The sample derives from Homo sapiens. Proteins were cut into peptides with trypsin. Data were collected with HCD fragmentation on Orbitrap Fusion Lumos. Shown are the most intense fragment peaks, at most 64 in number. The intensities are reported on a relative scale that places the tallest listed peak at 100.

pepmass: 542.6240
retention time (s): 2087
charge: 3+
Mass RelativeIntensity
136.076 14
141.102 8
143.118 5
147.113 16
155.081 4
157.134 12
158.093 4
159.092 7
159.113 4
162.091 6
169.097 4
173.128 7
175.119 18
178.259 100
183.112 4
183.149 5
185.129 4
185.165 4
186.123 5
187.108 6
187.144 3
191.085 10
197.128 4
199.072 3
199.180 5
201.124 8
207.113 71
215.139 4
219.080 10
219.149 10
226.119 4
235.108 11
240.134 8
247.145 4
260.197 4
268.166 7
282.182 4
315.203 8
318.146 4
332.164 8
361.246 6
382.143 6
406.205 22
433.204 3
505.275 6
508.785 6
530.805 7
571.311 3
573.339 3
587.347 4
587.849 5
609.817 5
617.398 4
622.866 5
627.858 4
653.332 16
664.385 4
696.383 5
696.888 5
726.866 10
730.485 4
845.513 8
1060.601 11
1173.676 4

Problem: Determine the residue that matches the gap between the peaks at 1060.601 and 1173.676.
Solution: gap=113.075; residue=leucine or isoleucine (L/I); residue mass=113.084

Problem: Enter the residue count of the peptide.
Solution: A total of 14 residues.

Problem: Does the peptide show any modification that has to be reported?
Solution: Yes, this peptide has oxidation on M3.

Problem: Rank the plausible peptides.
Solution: SFM[+15.9949]ALSQDIQKTIK (confidence 0.99)

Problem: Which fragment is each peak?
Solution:
| m/z | ion |
|---|---|
| 147.113 | y1 |
| 260.197 | y2 |
| 361.246 | y3 |
| 617.398 | y5 |
| 730.485 | y6 |
| 845.513 | y7 |
| 1060.601 | y9 |
| 530.805 | y9²⁺ |
| 1173.676 | y10 |
| 587.347 | y10²⁺ |
| 622.866 | y11²⁺ |
| 696.383 | y12²⁺ |
| 235.108 | b2 |
| 382.143 | b3 |
| 664.385 | y12-CH4SO²⁺ |
| 318.146 | b3-CH4SO |
| 207.113 | a2 |
| 332.164 | internal M[+15.9949]AL |
| 587.849 | y10²⁺ iso1 |
| 696.888 | y12²⁺ iso1 |